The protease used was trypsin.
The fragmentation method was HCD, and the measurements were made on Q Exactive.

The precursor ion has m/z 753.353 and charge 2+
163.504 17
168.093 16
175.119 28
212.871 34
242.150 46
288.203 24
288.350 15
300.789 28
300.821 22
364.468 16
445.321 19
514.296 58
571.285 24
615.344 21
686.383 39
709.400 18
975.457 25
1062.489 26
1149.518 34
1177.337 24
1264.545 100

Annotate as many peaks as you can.
175.119  y1
288.203  y2
514.296  y4
615.344  y5
686.383  y6
975.457  y8
1062.489  y9
1149.518  y10
1264.545  y11
242.150  b2

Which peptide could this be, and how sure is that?
* IQDSSC[Carbamidomethyl]EATPELR | 0.99

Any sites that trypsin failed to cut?
None.

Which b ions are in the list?
b2.

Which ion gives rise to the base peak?
It is y11 at m/z 1264.545: the last 11 residues (DSSCEATPELR), charge 1+.